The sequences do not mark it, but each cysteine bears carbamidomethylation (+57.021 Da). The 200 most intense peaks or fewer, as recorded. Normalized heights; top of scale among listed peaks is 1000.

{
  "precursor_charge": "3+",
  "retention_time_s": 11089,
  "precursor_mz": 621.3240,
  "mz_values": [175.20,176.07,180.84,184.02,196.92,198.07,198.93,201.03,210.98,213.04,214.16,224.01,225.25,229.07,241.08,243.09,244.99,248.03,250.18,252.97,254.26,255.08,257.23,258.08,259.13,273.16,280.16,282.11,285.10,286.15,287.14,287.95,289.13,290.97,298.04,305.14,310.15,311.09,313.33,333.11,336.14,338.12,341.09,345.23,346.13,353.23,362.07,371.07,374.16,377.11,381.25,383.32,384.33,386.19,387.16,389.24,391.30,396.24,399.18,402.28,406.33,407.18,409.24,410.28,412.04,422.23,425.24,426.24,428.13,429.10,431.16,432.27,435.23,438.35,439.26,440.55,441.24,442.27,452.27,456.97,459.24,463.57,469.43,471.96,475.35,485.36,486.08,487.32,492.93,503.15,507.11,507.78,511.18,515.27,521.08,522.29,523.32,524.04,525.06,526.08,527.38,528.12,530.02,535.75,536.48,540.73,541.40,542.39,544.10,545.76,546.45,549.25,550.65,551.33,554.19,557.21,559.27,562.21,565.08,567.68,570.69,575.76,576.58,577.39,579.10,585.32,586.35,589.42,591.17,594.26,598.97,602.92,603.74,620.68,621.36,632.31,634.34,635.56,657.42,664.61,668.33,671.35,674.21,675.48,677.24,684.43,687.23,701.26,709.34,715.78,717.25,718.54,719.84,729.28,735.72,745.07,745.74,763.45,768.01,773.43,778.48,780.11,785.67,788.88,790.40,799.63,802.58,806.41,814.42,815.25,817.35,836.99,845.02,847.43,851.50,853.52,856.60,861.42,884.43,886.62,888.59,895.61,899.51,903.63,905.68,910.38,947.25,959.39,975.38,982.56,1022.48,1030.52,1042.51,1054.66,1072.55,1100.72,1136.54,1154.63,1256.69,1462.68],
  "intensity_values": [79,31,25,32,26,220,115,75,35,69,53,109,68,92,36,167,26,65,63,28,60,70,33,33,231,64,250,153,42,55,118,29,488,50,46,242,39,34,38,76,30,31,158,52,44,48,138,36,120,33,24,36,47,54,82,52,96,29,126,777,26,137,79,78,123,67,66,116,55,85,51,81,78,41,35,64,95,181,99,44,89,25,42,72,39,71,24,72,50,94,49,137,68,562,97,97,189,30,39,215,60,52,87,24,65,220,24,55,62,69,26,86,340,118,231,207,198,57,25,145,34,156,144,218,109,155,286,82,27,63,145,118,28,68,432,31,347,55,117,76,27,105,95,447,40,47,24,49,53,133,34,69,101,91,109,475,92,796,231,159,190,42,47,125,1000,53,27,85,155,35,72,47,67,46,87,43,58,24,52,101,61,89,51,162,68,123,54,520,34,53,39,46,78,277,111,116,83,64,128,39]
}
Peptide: GSAASFLEPVLDCLINR
Match probability: 0.99
Mods: only the fixed ones | Elemental formula: C81H132N22O26S | Precursor mass error: +5.3 ppm | Intensity explained: 34% | Bonds covered: 12 of 16 | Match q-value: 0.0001 | Protein: Proteasome subunit beta (CGC20_20280, A0A3S7WPD8) | Organism: Leishmania donovani | Neutral mass: 1860.950 Da
Fragment matches: y6 at 790.40 | b8 at 763.45 | y3 at 402.28 | y4 at 515.27 | b10 at 959.39 | y2 at 289.13 | y12^2 at 745.07 | y5 at 675.48 | b7 at 634.34 | y9^2 at 550.65 | b3-H2O at 198.07 | y7 at 903.63 | y6-NH3 at 773.43 | y13^2 at 788.88 | b5 at 374.16 | b4 at 287.14 | y5-H2O at 657.42 | b11 at 1072.55 | y11^2 at 671.35 | y7^2 at 452.27 | b6 at 521.08 | b6-H2O at 503.15 | y1 at 175.20

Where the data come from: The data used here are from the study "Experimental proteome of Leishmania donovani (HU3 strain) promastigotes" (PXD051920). Sample: Leishmania donovani. Conditions of this sample: strain: HU3; material: promastigote cells; time: mid-logarithmic growth phase; medium: RPMI with 10% fetal bovine serum and hemin. Protein digestion was performed with trypsin. The experiment used LTQ Orbitrap Velos as its mass spectrometer. The fragment scans are low resolution (about ±0.5 m/z).